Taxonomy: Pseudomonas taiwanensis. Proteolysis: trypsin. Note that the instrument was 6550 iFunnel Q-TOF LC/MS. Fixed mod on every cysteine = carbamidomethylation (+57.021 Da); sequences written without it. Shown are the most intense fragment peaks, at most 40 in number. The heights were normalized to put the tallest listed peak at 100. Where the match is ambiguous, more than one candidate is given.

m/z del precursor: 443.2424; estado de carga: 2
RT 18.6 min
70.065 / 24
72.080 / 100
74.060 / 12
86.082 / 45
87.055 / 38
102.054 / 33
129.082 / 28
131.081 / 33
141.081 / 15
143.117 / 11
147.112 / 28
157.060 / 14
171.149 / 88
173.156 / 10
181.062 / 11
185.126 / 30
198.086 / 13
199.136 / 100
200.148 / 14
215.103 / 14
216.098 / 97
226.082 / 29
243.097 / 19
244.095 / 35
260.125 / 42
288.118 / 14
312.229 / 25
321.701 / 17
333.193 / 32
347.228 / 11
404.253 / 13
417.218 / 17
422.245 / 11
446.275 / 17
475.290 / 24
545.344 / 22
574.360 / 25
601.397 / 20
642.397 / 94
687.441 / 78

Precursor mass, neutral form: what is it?
With 1.00728 as the proton mass, (m/z − 1.00728) × 2 = 884.470 Da.

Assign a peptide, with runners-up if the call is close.
NEPVIWK
Conf.: very strong

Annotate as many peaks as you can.
immonium V 72.080, a2 216.098, y5 642.397, a1 87.055, b2 244.095, immonium E 102.054, y2 333.193, b2-H2O 226.082, y1 147.112, immonium P 70.065, y4 545.344, y3 446.275, y5²⁺ 321.701
Probable second peptide in the scan: VVLVAGVTK (2+, m/z 443.29): b3 312.229, y3 347.228, y4 404.253, y5 475.290, y7 687.441